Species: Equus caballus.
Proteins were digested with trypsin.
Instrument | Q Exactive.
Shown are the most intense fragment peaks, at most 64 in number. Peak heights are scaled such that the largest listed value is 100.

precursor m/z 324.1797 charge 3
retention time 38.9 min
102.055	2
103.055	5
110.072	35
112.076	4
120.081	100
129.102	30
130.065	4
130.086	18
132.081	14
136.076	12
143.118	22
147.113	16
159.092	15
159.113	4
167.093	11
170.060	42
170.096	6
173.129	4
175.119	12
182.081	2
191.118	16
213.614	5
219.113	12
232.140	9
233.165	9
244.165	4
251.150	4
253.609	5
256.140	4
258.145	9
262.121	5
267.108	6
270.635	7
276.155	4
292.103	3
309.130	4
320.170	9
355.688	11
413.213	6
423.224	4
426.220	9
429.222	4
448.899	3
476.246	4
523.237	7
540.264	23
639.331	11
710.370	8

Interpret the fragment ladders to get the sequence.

The precursor is at m/z 324.1797, its charge is 3+, and its neutral mass is 969.517 Da.

Take water plus a proton (19.018) as the start and read the y series from the C-terminus:
y1 175.119: +156.101 = R
y2 232.140: +57.021 = G
y3 426.220: +194.080 = H(+57.02)
y4 540.264: +114.044 = N
y5 639.331: +99.067 = V
y6 710.370: +71.039 = A
The whole peptide (MH+) lies 260.15 above the last y ion, matching a gap, perhaps F + L/I

What the steps support is [260.15 Da]AVNH(cam)GR; they leave the rest open.

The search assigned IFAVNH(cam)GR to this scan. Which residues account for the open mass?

IF weighs 260.152, for the gap of 260.15.
The peptide's calculated mass is 969.514 Da.

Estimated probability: 0.90
Ions assigned:
mz,ion
175.12,y1
232.14,y2
426.22,y3
213.61,y3++
540.26,y4
270.64,y4++
639.33,y5
320.17,y5++
710.37,y6
355.69,y6++
429.22,y7++
523.24,y4-NH3
262.12,y4-NH3++
233.17,a2
191.12,int. FA-CO
219.11,int. FA
309.13,int. NH(cam)
110.07,Imm-H
120.08,Imm-F